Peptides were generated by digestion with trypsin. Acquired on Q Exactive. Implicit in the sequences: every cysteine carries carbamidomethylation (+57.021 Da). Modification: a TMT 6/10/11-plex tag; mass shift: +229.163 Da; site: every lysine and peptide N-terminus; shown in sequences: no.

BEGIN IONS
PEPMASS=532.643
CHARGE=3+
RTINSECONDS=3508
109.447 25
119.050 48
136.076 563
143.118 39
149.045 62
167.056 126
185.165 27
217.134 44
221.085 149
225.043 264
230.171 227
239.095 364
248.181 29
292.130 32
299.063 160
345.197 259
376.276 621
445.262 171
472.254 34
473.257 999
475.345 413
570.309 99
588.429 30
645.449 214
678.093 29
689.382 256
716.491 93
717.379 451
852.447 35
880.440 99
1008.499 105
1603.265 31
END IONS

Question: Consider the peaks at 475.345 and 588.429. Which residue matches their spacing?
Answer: The residue mass of leucine or isoleucine (L/I) is 113.084, which matches the gap of 113.084.

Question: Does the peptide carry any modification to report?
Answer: Negative.

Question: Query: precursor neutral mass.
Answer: A neutral mass of 1594.907 Da follows from (m/z − 1.00728) × 3.

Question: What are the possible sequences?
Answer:
#1 DQPFYAGLVK (confidence 0.99)

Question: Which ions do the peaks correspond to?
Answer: 136.076: Y immonium | 230.171: whole tag | 292.130: internal YAG | 345.197: b_1 | 376.276: y_1 | 445.262: a_2 | 473.257: b_2 | 475.345: y_2 | 570.309: b_3 | 588.429: y_3 | 645.449: y_4 | 689.382: a_4 | 716.491: y_5 | 717.379: b_4 | 852.447: a_5 | 880.440: b_5 | 1008.499: b_7

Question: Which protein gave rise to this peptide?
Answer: Nucleoside diphosphate kinase (nme2b.2, Q7SXL4), residues 58 to 67.

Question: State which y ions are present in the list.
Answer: y1, y2, y3, y4 and y5.

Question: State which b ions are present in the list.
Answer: b1, b2, b3, b4, b5 and b7.